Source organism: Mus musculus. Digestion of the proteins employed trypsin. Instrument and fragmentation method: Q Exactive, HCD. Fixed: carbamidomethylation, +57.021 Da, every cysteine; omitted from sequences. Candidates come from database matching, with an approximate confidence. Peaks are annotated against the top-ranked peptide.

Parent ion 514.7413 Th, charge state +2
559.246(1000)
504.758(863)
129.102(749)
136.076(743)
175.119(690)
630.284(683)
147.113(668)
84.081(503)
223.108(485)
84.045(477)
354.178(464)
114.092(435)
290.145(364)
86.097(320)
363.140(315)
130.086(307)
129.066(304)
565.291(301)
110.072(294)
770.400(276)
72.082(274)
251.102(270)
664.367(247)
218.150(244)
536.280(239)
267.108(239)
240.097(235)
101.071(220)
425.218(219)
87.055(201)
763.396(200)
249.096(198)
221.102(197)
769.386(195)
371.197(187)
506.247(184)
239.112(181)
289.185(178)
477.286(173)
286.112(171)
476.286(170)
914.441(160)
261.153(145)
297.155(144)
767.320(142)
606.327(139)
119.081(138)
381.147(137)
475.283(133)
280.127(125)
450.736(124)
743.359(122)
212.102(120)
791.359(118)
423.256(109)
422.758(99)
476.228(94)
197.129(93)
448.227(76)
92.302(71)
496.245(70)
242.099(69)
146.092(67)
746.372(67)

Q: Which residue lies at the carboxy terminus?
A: Arginine, written R.

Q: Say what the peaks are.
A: {"imm(L/I)": 86.097, "a2": 87.055, "y1": 175.119, "y5++": 280.127, "b4": 286.112, "y2": 290.145, "y5": 559.246, "y6": 630.284, "y7": 743.359, "y9": 914.441}

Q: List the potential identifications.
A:
- GGNGLAPGDDR, probability 99%

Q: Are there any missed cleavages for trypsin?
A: None were missed.